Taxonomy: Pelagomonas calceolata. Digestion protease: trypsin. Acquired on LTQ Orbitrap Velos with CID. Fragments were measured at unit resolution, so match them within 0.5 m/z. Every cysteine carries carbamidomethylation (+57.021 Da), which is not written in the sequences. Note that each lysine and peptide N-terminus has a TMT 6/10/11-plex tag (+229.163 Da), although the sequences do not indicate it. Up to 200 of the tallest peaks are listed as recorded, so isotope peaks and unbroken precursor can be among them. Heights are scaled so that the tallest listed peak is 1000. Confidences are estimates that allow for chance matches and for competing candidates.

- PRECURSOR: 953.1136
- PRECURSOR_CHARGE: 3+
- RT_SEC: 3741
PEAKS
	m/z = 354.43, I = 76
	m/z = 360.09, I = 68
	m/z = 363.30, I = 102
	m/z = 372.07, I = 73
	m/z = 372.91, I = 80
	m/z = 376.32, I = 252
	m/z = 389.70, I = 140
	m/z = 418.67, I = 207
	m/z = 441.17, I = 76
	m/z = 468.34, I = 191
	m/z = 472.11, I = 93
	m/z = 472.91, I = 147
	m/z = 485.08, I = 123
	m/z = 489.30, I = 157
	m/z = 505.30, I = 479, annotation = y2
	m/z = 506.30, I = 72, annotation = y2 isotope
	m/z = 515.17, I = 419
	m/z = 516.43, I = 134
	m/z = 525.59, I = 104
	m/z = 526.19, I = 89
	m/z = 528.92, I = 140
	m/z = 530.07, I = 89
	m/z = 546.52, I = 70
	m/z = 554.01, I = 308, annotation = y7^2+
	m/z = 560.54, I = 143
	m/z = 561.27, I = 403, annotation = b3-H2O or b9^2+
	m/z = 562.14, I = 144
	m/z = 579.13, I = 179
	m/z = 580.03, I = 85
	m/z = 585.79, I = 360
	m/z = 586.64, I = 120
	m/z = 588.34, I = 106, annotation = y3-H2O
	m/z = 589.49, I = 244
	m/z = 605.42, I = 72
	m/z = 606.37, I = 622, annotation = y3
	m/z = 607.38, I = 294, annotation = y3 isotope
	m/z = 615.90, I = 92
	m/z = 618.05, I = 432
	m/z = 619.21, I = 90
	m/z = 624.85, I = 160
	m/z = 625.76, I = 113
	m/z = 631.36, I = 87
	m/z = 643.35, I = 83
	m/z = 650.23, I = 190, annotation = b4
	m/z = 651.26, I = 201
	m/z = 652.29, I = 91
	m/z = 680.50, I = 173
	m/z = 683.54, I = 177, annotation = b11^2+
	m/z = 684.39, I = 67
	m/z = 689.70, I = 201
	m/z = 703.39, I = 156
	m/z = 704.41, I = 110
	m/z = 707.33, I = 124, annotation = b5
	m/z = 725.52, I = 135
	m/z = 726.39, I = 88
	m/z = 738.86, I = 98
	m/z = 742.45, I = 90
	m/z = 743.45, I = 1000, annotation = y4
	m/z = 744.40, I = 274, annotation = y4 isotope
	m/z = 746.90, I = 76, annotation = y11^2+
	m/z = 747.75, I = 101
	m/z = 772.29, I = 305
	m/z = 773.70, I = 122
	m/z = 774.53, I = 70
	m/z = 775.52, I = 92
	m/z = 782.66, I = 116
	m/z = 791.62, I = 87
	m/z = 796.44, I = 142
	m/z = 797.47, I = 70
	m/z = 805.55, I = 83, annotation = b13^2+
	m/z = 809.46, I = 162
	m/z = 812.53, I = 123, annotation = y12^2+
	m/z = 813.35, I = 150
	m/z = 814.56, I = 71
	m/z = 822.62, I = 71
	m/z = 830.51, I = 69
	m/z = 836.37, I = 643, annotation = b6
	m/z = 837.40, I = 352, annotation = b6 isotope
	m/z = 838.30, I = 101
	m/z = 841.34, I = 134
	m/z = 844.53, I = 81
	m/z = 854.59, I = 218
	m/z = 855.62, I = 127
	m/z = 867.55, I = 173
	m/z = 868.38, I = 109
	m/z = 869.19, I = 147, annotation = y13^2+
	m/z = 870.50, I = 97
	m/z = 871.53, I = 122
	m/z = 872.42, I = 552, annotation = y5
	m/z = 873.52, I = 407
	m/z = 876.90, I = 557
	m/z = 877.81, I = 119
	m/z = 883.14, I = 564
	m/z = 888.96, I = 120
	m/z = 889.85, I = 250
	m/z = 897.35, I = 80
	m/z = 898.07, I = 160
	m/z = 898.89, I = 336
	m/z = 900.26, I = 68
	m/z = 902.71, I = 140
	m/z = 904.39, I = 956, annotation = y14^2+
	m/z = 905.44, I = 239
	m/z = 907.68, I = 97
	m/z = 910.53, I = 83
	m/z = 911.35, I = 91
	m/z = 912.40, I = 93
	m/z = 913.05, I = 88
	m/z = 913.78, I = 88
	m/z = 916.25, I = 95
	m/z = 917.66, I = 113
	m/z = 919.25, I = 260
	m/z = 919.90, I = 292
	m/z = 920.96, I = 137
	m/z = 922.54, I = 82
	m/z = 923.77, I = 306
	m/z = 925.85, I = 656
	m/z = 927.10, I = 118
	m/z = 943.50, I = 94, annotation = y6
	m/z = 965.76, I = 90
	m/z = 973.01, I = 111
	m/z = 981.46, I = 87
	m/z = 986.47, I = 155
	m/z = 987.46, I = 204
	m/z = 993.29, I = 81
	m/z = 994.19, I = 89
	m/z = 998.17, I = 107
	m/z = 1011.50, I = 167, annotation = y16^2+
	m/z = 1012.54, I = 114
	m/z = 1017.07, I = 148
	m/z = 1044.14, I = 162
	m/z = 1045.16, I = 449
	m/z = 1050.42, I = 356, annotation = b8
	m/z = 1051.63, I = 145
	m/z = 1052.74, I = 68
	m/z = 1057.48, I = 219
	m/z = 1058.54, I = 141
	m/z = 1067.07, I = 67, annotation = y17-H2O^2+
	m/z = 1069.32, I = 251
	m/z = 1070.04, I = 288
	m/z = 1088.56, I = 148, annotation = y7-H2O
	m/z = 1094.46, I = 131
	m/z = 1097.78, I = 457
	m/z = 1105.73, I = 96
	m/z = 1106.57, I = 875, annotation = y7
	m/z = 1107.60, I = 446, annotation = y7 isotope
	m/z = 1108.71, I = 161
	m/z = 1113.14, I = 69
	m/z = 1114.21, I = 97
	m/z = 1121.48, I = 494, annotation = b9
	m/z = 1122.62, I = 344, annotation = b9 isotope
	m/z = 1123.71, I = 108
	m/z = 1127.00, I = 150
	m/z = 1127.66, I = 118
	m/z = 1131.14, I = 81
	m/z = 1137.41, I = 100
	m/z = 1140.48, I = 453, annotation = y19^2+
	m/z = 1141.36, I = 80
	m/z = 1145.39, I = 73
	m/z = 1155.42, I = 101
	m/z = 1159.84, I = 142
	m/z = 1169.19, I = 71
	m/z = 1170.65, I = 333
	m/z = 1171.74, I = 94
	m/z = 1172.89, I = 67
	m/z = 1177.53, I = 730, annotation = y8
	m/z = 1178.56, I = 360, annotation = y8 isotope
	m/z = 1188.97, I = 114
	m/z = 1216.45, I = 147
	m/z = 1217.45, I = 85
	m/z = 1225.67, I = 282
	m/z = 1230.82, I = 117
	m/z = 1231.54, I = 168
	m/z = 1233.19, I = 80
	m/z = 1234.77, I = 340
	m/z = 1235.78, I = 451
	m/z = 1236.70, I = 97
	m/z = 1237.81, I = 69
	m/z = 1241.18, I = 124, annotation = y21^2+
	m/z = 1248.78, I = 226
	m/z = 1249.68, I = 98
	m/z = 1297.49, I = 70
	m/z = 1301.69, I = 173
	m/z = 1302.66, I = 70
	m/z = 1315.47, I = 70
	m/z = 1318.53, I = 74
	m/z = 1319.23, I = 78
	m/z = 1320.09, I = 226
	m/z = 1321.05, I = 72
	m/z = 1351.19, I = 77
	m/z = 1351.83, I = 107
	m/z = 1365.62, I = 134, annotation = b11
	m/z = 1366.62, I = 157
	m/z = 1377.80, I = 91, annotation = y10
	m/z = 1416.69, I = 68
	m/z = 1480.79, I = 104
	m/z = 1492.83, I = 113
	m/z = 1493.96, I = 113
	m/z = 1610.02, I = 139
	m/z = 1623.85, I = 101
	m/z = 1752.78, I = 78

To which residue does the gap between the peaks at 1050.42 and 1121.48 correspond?
The peaks are 71.06 apart, matching alanine (A) with residue mass 71.04.

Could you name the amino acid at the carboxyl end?
Glutamate (E)

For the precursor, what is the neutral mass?
The value is 2856.319 Da, the product of (m/z − 1.00728) and 3.

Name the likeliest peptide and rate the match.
{"M(+15.99)SDAGEVDALMDEAAYAEHTKE": "confident, 99%"}

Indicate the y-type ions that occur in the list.
y2, y3, y4, y5, y6, y7, y8, y10, y11, y12, y13, y14, y16, y19 and y21.